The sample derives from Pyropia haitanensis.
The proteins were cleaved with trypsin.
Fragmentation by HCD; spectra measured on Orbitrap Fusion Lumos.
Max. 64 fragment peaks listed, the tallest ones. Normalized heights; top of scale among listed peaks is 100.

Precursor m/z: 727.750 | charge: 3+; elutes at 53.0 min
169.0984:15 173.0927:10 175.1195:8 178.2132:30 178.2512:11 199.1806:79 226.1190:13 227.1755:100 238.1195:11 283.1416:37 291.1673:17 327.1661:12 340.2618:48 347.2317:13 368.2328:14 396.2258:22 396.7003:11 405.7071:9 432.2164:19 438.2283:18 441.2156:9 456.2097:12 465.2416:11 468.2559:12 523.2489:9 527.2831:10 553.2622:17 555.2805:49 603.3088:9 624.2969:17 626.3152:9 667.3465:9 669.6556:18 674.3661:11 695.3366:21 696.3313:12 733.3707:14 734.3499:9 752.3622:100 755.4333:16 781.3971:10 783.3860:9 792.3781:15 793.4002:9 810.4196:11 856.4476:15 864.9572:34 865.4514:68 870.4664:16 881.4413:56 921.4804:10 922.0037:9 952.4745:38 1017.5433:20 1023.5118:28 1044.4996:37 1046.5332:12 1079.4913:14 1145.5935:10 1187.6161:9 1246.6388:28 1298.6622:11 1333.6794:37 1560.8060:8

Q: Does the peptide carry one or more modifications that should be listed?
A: The answer is no.

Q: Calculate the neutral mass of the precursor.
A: (m/z − 1.00728) × 3 = 2180.228 Da.

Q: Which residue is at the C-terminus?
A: Lysine (K)

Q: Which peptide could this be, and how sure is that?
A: IILLPANLSTQFDGHTITVK
Confidence: high
Competing matches: none

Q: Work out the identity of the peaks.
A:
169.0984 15 none
173.0927 10 none
175.1195 8 none
178.2132 30 none
178.2512 11 none
199.1806 79 a2+
226.1190 13 none
227.1755 100 b2+
238.1195 11 none
283.1416 37 int PAN
291.1673 17 none
327.1661 12 none
340.2618 48 b3+
347.2317 13 y3+
368.2328 14 none
396.2258 22 int LPAN
396.7003 11 none
405.7071 9 none
432.2164 19 none
438.2283 18 none
441.2156 9 none
456.2097 12 none
465.2416 11 none
468.2559 12 none
523.2489 9 none
527.2831 10 none
553.2622 17 none
555.2805 49 none
603.3088 9 none
624.2969 17 none
626.3152 9 none
667.3465 9 y12++
669.6556 18 none
674.3661 11 none
695.3366 21 none
696.3313 12 none
733.3707 14 none
734.3499 9 none
752.3622 100 none
755.4333 16 y7+
781.3971 10 none
783.3860 9 none
792.3781 15 none
793.4002 9 none
810.4196 11 none
856.4476 15 y16-NH3++
864.9572 34 y16++
865.4514 68 y16++ isotope
870.4664 16 y8+
881.4413 56 none
921.4804 10 y17++
922.0037 9 none
952.4745 38 none
1017.5433 20 y9+
1023.5118 28 none
1044.4996 37 none
1046.5332 12 none
1079.4913 14 none
1145.5935 10 y10+
1187.6161 9 none
1246.6388 28 y11+
1298.6622 11 none
1333.6794 37 y12+
1560.8060 8 y14+

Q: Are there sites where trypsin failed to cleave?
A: No, none.

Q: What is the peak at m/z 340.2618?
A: The signal at m/z 340.2618 is annotated b3+: the first 3 residues (IIL), charge 1+.

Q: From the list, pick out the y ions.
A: y3, y7, y8, y9, y10, y11, y12, y14, y16 and y17.